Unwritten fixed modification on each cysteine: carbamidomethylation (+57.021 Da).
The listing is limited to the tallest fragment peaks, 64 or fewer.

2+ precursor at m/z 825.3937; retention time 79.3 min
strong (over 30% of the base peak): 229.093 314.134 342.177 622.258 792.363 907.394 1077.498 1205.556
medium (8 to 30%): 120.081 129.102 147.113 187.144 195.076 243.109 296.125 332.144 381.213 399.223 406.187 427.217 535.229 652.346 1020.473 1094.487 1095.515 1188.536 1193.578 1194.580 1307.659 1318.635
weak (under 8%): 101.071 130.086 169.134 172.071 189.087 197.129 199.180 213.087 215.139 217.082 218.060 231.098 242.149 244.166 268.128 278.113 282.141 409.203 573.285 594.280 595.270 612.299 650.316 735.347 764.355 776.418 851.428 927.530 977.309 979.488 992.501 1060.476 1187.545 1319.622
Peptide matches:
1. ETTIQGLDGLSERCA (confidence 0.99)
Mods: only the fixed ones
Formula: C66H112N20O27S
Calculated mass: 1648.7726 Da
Error: +0.1 ppm
Matched intensity: 60%
Protein's organism: Homo sapiens
Order not shown by the fragments: E1-T2, R13-A15
Ions assigned: y3 +RCA at 406.187; y4 +E at 535.229; y5 +S at 622.258; y6 +L at 735.347; y7 +G at 792.363; y8 +D at 907.394; y9 +L at 1020.473; y10 +G at 1077.498; y11 +Q at 1205.556; y12 +I at 1318.635; b2 +ET at 231.098; b3 +T at 332.144; b5 +IQ at 573.285; y10-NH3 at 1060.476; y11-H2O at 1187.545; y11-NH3 at 1188.536; y11-H2O²⁺ at 594.280; b2-H2O at 213.087; b3-H2O at 314.134; b4-H2O at 427.217; b6-H2O at 612.299; int TI-CO at 187.144; int SE-CO at 189.087; int TI-H2O at 197.129; int TI at 215.139; int SE at 217.082; int IQ at 242.149; int LDGL at 399.223; Imm-Q at 101.071

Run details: The sample was obtained from Homo sapiens. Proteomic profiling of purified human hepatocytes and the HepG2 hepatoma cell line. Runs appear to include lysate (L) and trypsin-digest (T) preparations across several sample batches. Experimental condition: method: Q Exactive, LC-MS/MS. Fragmentation: HCD.